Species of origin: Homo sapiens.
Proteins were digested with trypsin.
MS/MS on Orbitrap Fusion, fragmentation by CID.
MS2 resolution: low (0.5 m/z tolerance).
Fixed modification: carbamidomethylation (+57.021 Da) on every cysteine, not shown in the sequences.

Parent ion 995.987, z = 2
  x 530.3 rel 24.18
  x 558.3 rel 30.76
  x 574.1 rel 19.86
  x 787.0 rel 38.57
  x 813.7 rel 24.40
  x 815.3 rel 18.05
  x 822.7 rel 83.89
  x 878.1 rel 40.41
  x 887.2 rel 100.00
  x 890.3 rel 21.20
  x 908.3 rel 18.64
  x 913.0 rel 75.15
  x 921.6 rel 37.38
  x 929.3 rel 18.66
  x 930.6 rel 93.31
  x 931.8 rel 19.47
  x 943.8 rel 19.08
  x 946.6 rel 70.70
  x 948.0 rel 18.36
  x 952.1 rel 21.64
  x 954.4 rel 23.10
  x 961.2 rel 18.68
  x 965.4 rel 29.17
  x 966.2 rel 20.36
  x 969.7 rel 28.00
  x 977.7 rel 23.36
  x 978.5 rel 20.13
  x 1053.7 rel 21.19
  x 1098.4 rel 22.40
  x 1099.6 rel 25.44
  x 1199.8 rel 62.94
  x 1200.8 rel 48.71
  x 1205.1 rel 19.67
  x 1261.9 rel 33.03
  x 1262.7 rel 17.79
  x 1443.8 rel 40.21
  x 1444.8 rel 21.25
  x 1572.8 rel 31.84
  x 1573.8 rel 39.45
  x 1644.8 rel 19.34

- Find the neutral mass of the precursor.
  1989.959 Da, the result of (m/z minus 1.00728) times 2.

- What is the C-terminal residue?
  It is leucine or isoleucine (L/I).

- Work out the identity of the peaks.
    530.3 y5-H2O+ or b5-H2O+
  787.0 b15++
  822.7 b16++
  887.2 b17++ or y17-H2O++
  930.6 b18++
  943.8 y18-H2O++
  1099.6 y10+
  1199.8 b12+
  1200.8 b12+ iso1
  1443.8 y14+ or b14+
  1572.8 b15+

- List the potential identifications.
  SLAYLTAATHGLDEEAESL
Reliability: firm, 99%

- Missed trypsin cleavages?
  No, none.